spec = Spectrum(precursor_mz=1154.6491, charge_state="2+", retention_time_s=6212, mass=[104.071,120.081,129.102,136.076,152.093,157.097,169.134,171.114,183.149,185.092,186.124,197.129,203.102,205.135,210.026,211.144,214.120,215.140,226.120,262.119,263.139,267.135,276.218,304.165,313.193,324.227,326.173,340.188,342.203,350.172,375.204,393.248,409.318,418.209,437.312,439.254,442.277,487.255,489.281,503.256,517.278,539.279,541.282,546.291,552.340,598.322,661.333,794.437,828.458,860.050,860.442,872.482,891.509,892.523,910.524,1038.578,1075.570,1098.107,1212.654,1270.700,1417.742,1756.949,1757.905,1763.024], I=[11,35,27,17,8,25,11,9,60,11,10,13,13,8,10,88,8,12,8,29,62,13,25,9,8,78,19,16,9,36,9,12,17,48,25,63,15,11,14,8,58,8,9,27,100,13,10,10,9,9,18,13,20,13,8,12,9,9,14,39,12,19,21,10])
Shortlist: {"LPILDPLEFPVTIKADPVSPF": "secure, 99%"}
Monoisotopic mass: 2307.2766 Da | Share of listed intensity explained: 61% | Bond coverage: 11 of 20 | Termini: one end was not made by the enzyme | Order not shown by the fragments: P6-E8, P10-I13, K14-D16, P17-V18, P20-F21
Ion assignments: 263.139 [y2], 350.172 [y3], 546.291 [y5], 860.442 [y8], 1270.700 [y12], 1756.949 [y16], 1098.107 [y20^2+], 211.144 [b2], 324.227 [b3], 437.312 [b4], 552.340 [b5], 891.509 [b8], 1038.578 [b9], 1763.024 [b16], 183.149 [a2], 409.318 [a4], 157.097 [internal SP-28], 169.134 [internal PV-28], 185.092 [internal SP], 197.129 [internal PV], 215.140 [internal TI], 326.173 [internal LDP], 340.188 [internal PLE], 342.203 [internal ILD], 439.254 [internal PILD], 487.255 [internal PLEF], 120.081 [F immonium]

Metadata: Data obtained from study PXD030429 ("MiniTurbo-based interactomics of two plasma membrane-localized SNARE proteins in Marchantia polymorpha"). Sample: Marchantia polymorpha. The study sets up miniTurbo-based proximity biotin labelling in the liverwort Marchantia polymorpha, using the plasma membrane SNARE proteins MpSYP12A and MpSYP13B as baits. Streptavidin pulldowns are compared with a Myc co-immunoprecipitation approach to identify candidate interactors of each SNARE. Digestion enzyme: trypsin. Setup: Q Exactive, HCD.